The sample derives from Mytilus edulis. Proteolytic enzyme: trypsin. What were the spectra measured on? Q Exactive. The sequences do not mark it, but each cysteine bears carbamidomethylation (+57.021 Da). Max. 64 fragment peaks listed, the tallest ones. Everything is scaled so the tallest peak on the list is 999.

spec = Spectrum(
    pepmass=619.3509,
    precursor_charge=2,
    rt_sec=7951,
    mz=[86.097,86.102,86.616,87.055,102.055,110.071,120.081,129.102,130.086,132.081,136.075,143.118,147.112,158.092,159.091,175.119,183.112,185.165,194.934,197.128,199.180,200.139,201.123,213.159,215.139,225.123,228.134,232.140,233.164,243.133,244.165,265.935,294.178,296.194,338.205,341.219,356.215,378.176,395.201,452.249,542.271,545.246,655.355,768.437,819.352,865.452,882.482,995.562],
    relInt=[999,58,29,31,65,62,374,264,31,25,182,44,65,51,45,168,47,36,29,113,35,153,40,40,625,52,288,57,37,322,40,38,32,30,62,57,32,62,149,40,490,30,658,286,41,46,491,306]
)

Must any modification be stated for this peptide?
No reportable modification.

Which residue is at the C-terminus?
Arginine, symbol R.

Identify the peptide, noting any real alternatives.
ELLNIIFYGR (confidence 99%)

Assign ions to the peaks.
86.097	L/I immonium
87.055	N immonium
102.055	a1
120.081	F immonium
136.075	Y immonium
158.092	y1-NH3
175.119	y1
200.139	internal LN-CO
215.139	a2
225.123	b2-H2O
228.134	internal LN
232.140	y2
243.133	b2
338.205	b3-H2O
341.219	internal LLN
356.215	b3
378.176	y3-NH3
395.201	y3
452.249	b4-H2O
542.271	y4
655.355	y5
768.437	y6
865.452	y7-NH3
882.482	y7
995.562	y8